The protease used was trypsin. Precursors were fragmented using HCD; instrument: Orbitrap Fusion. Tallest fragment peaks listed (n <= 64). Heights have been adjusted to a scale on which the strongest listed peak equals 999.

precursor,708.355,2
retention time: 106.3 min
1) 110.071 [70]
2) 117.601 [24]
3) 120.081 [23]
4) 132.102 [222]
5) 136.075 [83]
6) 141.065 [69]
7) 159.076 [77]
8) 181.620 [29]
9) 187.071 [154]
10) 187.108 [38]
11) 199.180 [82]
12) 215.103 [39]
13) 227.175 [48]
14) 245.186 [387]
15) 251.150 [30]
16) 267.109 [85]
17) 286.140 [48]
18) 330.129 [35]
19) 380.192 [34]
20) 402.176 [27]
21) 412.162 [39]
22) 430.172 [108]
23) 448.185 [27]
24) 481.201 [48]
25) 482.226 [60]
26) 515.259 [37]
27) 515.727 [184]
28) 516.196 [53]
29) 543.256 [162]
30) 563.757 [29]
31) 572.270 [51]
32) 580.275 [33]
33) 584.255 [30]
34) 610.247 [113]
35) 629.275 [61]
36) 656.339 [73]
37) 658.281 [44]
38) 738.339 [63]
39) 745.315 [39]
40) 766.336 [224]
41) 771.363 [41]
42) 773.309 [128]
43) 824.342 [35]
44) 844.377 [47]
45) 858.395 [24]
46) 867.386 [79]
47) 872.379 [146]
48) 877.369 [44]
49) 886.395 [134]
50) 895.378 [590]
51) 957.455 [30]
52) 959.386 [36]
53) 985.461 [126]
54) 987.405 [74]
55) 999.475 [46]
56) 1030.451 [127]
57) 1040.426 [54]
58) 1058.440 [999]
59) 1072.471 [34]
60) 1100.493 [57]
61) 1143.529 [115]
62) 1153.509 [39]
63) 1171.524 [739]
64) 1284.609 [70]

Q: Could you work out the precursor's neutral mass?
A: It is 1414.695 Da, since (m/z − 1.00728) × 2 gives that value.

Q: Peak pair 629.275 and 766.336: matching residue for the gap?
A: The gap equals 137.061 and corresponds to histidine (H), which has a residue mass of 137.059.

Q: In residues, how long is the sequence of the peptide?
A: Its length is 12 residues.

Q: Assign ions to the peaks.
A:
132.102,y1 +L
245.186,y2 +L
187.071,b2 +AD
286.140,b3 +V
516.196,b5 +DD
629.275,b6 +I
766.336,b7 +H
895.378,b8 +E
1058.440,b9 +Y
1171.524,b10 +L
1284.609,b11 +L
227.175,y2-18
877.369,b8-18
1040.426,b9-18
1153.509,b10-18
159.076,a2
738.339,a7
867.386,a8
1030.451,a9
1143.529,a10
187.108,internal-DV-28
215.103,internal-DV
251.150,internal-IH
267.109,internal-HE
330.129,internal-DVD
380.192,internal-IHE
412.162,internal-HEY-18
430.172,internal-HEY
481.201,internal-DDIH
543.256,internal-IHEY
110.071,imm H
136.075,imm Y

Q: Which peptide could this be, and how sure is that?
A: ADVDDIHEYLLL
Estimated confidence: secure, 99%

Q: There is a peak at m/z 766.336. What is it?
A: mz=766.336; ion=b7; description=the first 7 residues (ADVDDIH), charge 1+

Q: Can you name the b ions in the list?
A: b2, b3, b5, b6, b7, b8, b9, b10 and b11.